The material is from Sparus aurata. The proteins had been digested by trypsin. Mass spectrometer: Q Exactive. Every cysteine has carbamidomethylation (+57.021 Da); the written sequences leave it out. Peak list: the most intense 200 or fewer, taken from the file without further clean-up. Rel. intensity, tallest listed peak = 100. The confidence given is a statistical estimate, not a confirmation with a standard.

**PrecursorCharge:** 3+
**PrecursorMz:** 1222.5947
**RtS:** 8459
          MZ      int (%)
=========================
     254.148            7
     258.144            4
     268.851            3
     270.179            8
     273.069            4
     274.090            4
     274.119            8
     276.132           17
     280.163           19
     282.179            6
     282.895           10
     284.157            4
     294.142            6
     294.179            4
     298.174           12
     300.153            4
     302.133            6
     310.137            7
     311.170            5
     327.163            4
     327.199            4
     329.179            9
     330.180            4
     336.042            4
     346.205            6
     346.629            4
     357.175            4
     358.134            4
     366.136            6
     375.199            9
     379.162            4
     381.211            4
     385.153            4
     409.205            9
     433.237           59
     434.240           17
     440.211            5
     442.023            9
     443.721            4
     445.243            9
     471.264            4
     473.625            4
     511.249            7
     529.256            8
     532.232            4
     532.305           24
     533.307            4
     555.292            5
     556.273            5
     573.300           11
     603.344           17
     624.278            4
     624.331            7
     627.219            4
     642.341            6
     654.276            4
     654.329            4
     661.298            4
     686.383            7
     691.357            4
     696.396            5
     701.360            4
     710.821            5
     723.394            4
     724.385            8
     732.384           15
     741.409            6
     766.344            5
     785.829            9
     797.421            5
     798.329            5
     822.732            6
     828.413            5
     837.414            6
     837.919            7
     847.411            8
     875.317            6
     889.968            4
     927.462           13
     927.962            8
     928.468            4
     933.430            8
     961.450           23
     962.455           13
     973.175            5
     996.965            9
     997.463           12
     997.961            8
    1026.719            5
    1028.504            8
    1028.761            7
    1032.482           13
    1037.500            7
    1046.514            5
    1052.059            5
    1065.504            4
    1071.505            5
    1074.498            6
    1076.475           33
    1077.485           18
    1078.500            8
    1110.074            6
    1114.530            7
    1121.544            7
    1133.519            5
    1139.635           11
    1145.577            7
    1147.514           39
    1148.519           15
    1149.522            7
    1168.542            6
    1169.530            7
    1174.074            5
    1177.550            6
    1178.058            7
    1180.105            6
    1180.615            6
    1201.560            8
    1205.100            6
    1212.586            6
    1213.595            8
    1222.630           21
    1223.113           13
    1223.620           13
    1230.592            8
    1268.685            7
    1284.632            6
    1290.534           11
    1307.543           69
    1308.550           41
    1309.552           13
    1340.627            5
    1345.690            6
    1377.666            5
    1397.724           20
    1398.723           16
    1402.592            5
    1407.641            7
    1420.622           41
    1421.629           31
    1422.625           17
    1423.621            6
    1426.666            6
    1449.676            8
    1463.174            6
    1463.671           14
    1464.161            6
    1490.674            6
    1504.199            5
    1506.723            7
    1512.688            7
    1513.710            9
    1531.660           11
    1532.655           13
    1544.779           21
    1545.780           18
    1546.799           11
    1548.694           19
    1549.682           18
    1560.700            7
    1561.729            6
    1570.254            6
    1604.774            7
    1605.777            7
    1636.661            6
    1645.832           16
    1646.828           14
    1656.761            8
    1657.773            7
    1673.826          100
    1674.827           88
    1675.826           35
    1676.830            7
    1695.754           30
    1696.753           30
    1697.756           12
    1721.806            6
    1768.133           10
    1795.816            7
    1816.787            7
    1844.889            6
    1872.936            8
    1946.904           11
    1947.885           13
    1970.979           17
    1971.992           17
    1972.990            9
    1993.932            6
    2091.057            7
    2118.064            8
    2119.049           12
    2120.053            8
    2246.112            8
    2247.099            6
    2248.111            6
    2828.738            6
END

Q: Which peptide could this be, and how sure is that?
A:
- LNTEALVLEREEFEPTVFQLCADNDEAVSQAK [99%]

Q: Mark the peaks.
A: y(5)-NH3²⁺ 258.144, internal-LC 274.119, internal-FQ 276.132, internal-PTV-H2O 280.163, internal-PTV 298.174, internal-EAV 300.153, internal-TEA 302.133, b(3)-H2O 311.170, b(3) 329.179, b(3)+i 330.180, y(3) 346.205, internal-VFQ 375.199, y(4) 433.237, y(4)+i 434.240, b(4)-H2O 440.211, internal-PTVF 445.243, b(5)-H2O 511.249, b(5) 529.256, y(5) 532.305, y(5)+i 533.307, internal-PTVFQ 573.300, y(6) 603.344, b(6)-H2O 624.331, b(6) 642.341, y(12)²⁺ 654.276, internal-PTVFQL 686.383, y(13)²⁺ 710.821, b(7)-H2O 723.394, b(7)-NH3 724.385, y(7) 732.384, b(7) 741.409, b(14)-H2O²⁺ 828.413, b(14)²⁺ 837.414, b(14)²⁺+i 837.919, y(8) 847.411, b(16)-H2O²⁺ 927.462, b(16)-H2O²⁺+i 927.962, b(16)-H2O²⁺+2i 928.468, y(9) 961.450, y(9)+i 962.455, y(18)²⁺ 996.965, y(18)²⁺+i 997.463, y(18)²⁺+2i 997.961, y(10) 1076.475, y(10)+i 1077.485, b(10) 1139.635, y(11) 1147.514, y(11)+i 1148.519, y(11)+2i 1149.522, b(20)²⁺ 1180.105, b(20)²⁺+i 1180.615, b(11) 1268.685, y(12)-NH3 1290.534, y(12) 1307.543, y(12)+i 1308.550, y(12)+2i 1309.552, b(12) 1397.724, b(12)+i 1398.723, y(13) 1420.622, y(13)+i 1421.629, y(13)+2i 1422.625, y(13)+3i 1423.621, y(25)²⁺ 1463.174, y(25)²⁺+i 1463.671, y(25)²⁺+2i 1464.161, y(26)-NH3²⁺ 1504.199, y(26)²⁺ 1512.688, y(14)-NH3 1531.660, y(14)-NH3+i 1532.655, b(13) 1544.779, b(13)+i 1545.780, y(14) 1548.694, y(28)²⁺ 1604.774, a(14) 1645.832, a(14)+i 1646.828, b(14) 1673.826, b(14)+i 1674.827, b(14)+2i 1675.826, b(14)+3i 1676.830, y(15) 1695.754, y(15)+i 1696.753, y(15)+2i 1697.756, b(17) 1970.979, b(17)+i 1971.992, b(17)+2i 1972.990, b(18) 2118.064, b(19) 2246.112, b(19)+i 2247.099, b(19)+2i 2248.111

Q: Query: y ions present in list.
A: y3, y4, y5, y6, y7, y8, y9, y10, y11, y12, y13, y14, y15, y18, y25, y26 and y28.

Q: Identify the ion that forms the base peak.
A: m/z 1673.826 is due to b(14), that is, the first 14 residues (LNTEALVLEREEFE), charge 1+.

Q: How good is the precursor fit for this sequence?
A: Since the calculated m/z is 1222.5928, the error works out to +1.5 ppm.

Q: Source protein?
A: Poly [ADP-ribose] polymerase (LOC115581324, A0A671UDR1), residues 1458 to 1489.